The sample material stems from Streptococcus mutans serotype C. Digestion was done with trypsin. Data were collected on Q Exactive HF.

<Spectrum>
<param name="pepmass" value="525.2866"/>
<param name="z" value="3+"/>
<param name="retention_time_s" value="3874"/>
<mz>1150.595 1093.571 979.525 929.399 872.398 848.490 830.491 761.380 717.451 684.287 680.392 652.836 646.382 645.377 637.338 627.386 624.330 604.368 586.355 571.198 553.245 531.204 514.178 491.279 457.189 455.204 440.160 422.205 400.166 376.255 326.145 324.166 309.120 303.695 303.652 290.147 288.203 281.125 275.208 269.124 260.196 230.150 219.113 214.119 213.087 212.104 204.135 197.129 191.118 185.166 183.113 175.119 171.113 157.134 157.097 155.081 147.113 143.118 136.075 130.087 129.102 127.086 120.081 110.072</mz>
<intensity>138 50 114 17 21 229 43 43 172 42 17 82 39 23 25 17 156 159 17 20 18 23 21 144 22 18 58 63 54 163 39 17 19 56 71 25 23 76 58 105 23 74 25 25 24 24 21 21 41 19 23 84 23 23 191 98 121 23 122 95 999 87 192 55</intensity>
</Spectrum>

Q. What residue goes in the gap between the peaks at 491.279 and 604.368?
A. The distance between the peaks is 113.089, which fits the residue mass of leucine or isoleucine (L/I), 113.084.

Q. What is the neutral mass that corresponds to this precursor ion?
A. 1572.838 Da, calculated as (m/z − 1.00728) × 3.

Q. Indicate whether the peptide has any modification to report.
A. No, nothing to report.

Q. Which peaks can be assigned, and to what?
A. 147.113 -> y1 +K | 275.208 -> y2 +K | 376.255 -> y3 +T | 491.279 -> y4 +D | 604.368 -> y5 +I | 717.451 -> y6 +L | 848.490 -> y7 +M | 979.525 -> y8 +M | 1093.571 -> y9 +N | 1150.595 -> y10 +G | 624.330 -> y11^2 +P | 652.836 -> y12^2 +G | 157.097 -> b2 +GV | 130.087 -> y1-NH3 | 586.355 -> y5-H2O | 129.102 -> a2 | 127.086 -> int GP-CO | 143.118 -> int LG-CO | 155.081 -> int GP | 171.113 -> int LG | 212.104 -> int GPG | 230.150 -> int TK | 269.124 -> int PGN | 326.145 -> int GPGN | 400.166 -> int PGNM | 531.204 -> int PGNMM

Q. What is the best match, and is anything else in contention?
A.
1. GVLGPGNMMLIDTKK, 0.99

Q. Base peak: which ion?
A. Assignment for m/z 129.102: a2, i.e. the first 2 residues (GV), charge 1+, minus CO.

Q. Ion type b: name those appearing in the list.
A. b2.

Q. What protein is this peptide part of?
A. Glutamate synthase large subunit (gltB, A0AAX1K0V6), residues 388 to 402.

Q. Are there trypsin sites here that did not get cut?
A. 1 found, after K14.